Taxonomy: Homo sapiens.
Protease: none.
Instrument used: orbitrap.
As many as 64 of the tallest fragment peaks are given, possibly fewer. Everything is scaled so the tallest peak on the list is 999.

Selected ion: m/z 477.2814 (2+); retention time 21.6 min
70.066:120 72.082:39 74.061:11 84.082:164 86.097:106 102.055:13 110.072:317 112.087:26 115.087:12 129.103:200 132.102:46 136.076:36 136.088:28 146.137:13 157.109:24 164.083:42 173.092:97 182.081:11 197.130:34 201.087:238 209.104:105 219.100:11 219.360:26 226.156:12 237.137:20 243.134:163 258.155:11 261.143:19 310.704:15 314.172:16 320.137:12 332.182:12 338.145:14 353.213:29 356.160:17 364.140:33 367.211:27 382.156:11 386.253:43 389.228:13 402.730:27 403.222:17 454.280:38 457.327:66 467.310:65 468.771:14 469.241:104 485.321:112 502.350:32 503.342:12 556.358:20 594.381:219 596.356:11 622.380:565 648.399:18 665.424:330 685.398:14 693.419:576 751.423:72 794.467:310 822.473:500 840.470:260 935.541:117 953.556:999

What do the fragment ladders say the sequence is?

For the precursor at m/z 477.2814 in charge state 2+, the neutral mass is 952.548 Da.

y series, C-terminal end first, starting from the mass of water plus a proton (19.018):
y1 132.102: +113.084 = L/I
y2 261.143: +129.041 = E
y3 332.182: +71.039 = A
y4 469.241: +137.059 = H
Step from the final y ion to the whole peptide (MH+): 484.31 = a gap that this step does not resolve

The b series is read from the N-terminus and starts from a proton (1.007):
b2 258.155: +257.148 = a gap that fits E + K, or R + T (order open)
b3 386.253: +128.098 = K
b4 485.321: +99.068 = V
b5 622.380: +137.059 = H
b6 693.419: +71.039 = A
Going from the last b ion to the whole peptide (MH+ minus water): 242.13 = a gap that fits E + L/I, or K + N (order open)

What the steps support is [gap 257.148]KVHAEL; they leave the rest open. I and L are not distinguished.

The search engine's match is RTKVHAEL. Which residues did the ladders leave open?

RT weighs 257.149, for the gap of 257.148.
Calculated mass 952.545 Da; observed 952.548 Da.

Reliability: firm, 99%
Fragment assignments: 72.082 = imm(V) | 74.061 = imm(T) | 84.082 = imm(K-NH3) | 86.097 = imm(L/I) | 102.055 = imm(E) | 110.072 = imm(H) | 112.087 = imm(R-NH3) | 132.102 = y1 | 173.092 = internal AE-CO | 201.087 = internal AE | 209.104 = internal HA | 237.137 = internal VH | 243.134 = y2-H2O | 258.155 = b2 | 261.143 = y2 | 314.172 = y3-H2O | 320.137 = internal HAE-H2O | 332.182 = y3 | 338.145 = internal HAE | 386.253 = b3 | 402.730 = b7-H2O^2 | 403.222 = b7-NH3^2 | 457.327 = a4 | 467.310 = b4-H2O | 468.771 = parent-NH3^2 | 469.241 = y4 | 485.321 = b4 | 594.381 = a5 | 622.380 = b5 | 665.424 = a6 | 693.419 = b6 | 953.556 = parent